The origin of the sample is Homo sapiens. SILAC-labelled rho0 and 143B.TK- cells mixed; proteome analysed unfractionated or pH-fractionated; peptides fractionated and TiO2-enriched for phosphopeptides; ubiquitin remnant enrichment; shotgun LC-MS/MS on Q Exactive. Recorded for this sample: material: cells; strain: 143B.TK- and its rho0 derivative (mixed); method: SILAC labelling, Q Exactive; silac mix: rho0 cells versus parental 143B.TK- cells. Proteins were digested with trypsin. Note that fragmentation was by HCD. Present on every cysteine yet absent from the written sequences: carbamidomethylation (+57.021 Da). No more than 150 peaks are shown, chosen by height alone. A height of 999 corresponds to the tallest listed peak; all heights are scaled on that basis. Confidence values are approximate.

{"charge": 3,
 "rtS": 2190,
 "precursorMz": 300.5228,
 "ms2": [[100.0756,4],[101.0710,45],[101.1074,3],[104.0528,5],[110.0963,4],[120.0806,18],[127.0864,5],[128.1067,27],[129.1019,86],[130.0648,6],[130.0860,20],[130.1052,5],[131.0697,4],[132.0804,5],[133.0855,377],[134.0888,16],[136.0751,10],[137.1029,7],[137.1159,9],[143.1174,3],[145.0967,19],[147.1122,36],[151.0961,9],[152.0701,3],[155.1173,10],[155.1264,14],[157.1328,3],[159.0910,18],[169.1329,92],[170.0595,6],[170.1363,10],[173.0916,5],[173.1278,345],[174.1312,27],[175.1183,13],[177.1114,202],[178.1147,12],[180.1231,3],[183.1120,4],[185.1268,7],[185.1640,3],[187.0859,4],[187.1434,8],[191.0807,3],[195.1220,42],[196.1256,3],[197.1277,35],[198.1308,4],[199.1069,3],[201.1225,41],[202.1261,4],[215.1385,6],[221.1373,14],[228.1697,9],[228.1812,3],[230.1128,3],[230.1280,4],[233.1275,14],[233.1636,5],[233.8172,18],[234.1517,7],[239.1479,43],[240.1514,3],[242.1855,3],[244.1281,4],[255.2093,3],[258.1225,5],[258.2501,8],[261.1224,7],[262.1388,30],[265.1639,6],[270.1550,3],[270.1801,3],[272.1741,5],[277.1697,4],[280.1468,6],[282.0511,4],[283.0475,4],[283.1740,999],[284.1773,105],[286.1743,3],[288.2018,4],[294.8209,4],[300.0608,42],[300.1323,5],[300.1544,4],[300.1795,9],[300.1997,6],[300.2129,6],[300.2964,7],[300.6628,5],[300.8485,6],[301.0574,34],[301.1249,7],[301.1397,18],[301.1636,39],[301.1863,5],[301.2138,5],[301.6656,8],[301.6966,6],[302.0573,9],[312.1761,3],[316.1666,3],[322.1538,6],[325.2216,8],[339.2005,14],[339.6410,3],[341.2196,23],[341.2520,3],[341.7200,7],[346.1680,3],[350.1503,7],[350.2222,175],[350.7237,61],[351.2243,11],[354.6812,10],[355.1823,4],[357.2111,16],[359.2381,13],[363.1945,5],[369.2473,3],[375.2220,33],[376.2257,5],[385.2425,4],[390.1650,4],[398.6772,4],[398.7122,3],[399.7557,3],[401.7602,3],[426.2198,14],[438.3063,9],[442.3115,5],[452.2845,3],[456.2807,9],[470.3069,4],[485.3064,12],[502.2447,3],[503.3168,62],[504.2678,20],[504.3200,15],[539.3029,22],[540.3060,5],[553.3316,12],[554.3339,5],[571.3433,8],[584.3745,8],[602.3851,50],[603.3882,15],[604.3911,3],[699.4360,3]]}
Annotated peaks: 101.1074 = K immonium, 129.1019 = y1-H2O, 130.0860 = y1-NH3, 130.1052 = y1-H2O isotope, 147.1122 = y1, 173.1278 = a2, 174.1312 = a2 isotope, 183.1120 = b2-H2O, 201.1225 = b2, 202.1261 = b2 isotope, 233.8172 = y6+++, 234.1517 = y6+++ isotope, 244.1281 = y2-H2O, 262.1388 = y2, 270.1801 = a3, 325.2216 = int(PVK), 341.2196 = y6-H2O++, 341.2520 = int(VKI), 341.7200 = y6-H2O++ isotope, 350.2222 = y6++, 350.7237 = y6++ isotope, 351.2243 = y6++ 2nd isotope, 357.2111 = y3-H2O, 375.2220 = y3, 376.2257 = y3 isotope, 399.7557 = y7++, 438.3063 = int(PVKI), 456.2807 = int(VKID), 485.3064 = y4-H2O, 503.3168 = y4, 504.3200 = y4 isotope, 553.3316 = int(PVKID), 554.3339 = int(PVKID) isotope, 584.3745 = y5-H2O, 602.3851 = y5, 603.3882 = y5 isotope, 604.3911 = y5 2nd isotope, 699.4360 = y6
Possible sequences:
1) TVPVKIDK (prob. 99%)
Modified residues: none
Molecular formula: C41H74N10O12
Error: -2.4 ppm
Backbone bonds with an ion: 7 of 7
Source protein: Signal recognition particle subunit SRP68 (SRP68, Q9UHB9)
Neutral mass: 898.547 Da
Residues the ladder does not order: none